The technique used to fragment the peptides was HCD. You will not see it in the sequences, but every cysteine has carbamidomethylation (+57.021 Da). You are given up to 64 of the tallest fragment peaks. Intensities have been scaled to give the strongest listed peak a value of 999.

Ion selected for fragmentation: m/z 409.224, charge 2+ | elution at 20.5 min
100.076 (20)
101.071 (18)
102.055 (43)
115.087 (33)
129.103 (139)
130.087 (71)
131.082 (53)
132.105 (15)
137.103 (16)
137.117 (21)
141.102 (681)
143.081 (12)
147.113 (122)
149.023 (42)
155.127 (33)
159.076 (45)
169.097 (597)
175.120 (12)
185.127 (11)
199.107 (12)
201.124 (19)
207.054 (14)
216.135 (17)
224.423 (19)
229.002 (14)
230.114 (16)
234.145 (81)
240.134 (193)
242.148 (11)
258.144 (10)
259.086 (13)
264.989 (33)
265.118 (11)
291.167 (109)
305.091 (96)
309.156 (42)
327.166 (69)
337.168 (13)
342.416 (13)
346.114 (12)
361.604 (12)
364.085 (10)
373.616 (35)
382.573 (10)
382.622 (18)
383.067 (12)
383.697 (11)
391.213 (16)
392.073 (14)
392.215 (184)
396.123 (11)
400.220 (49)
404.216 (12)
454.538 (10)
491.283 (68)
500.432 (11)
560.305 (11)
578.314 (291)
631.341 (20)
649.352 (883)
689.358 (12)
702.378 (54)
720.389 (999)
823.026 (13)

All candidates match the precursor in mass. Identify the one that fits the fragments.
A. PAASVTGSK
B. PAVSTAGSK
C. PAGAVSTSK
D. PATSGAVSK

A. The number of matched b and y ions is 11 for A, 6 for B, 5 for C and 5 for D.

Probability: 99%
Ions assigned: int(AA-CO) at 115.087, y1-H2O at 129.103, y1-NH3 at 130.087, int(AS-CO) at 131.082, a2 at 141.102, int(AA) at 143.081, y1 at 147.113, int(AS) at 159.076, b2 at 169.097, int(VT) at 201.124, y2-H2O at 216.135, int(AAS) at 230.114, y2 at 234.145, b3 at 240.134, int(ASV) at 258.144, y3 at 291.167, b4-H2O at 309.156, b4 at 327.166, y4 at 392.215, precursor-H2O^2 at 400.220, y5 at 491.283, y6-H2O at 560.305, y6 at 578.314, y7-H2O at 631.341, y7 at 649.352, y8-H2O at 702.378, y8 at 720.389